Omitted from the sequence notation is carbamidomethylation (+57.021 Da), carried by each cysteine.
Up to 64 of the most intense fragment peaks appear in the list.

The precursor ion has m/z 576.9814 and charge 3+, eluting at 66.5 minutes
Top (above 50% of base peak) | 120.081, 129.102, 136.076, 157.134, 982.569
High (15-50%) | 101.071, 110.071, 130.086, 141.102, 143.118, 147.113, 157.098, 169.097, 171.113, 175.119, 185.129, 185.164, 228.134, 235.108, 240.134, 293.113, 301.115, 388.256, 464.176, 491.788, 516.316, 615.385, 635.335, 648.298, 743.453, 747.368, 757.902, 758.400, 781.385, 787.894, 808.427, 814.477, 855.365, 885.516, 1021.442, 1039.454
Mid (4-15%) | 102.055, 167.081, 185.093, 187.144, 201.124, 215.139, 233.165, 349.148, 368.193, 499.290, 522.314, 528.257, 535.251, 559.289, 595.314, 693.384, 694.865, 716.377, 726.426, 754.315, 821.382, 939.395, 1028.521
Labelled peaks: 129.102: y(1)-H2O; 136.076: Y immonium; 982.569: y(9); 157.134: a(2); 491.788: y(9)^2+; 147.113: y(1); 814.477: y(7); 615.385: y(5); 464.176: internal YGQD; 101.071: Q immonium; 185.129: b(2); 648.298: b(6); 747.368: b(7); 885.516: y(8); 516.316: y(4); 301.115: internal GQD; 130.086: y(1)-NH3; 388.256: y(3); 240.134: internal PAA; 368.193: internal PAAQ; 499.290: y(4)-NH3
Suggested sequence: ALYGQDVPAAQVQLQK
How sure: near certain, 99%
PTMs: none | Error: +1.0 ppm | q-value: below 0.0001 | Organism: Bacteroides intestinalis | Measured neutral mass: 1727.922 Da | Order taken from the database: A1-L2, Y3-D6, A10-Q11, L14-Q15

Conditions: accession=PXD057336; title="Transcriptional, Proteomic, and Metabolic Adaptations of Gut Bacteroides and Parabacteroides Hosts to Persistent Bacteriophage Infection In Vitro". Digestion of the proteins employed trypsin. The measurements used Orbitrap Exploris 480 as the mass spectrometer and HCD for fragmentation.